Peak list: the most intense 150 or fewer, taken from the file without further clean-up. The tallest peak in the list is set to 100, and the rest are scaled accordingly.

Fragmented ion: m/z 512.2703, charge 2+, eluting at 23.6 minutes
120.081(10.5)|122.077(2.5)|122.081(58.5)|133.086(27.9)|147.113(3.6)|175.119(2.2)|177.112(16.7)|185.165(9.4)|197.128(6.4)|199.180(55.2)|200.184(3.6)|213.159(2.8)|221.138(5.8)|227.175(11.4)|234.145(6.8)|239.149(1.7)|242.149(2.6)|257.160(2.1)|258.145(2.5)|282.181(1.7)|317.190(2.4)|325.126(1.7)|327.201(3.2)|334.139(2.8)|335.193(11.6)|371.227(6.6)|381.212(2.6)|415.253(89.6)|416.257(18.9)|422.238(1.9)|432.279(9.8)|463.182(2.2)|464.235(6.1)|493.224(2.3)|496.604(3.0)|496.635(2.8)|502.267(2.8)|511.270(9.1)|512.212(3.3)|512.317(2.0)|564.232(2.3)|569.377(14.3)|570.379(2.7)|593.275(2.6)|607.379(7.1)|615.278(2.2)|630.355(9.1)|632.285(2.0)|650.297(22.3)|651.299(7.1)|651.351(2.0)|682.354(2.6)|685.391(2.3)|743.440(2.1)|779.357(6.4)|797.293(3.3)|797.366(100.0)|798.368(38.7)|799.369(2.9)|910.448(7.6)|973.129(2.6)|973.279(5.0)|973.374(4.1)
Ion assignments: 797.366 = y7 | 199.180 = a2 | 798.368 = y7 isotope | 650.297 = y6 | 335.193 = y3 | 227.175 = b2 | 120.081 = imm(F) | 910.448 = y8 | 651.299 = y6 isotope | 234.145 = y2 | 779.357 = y7-H2O | 464.235 = y4 | 200.184 = a2 isotope | 147.113 = y1 | 799.369 = y7 2nd isotope | 334.139 = internal FGE | 593.275 = y5 | 463.182 = internal FGEE | 632.285 = y6-H2O
Possible peptides:
- LIFGEETSK (confident)
Elemental formula: C46H74N10O16
Calculated mass: 1022.5284 Da
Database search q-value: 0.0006
From protein: WD40 domain-containing protein (SS50377_18519, V6LCP2)
Taxon: Spironucleus salmonicida
Measured neutral mass: 1022.526 Da

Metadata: The sample was taken from Spironucleus salmonicida. The sample: extract: native anti-HA co-immunoprecipitation eluate. The digestion used trypsin. The spectra were recorded on Orbitrap Fusion Lumos.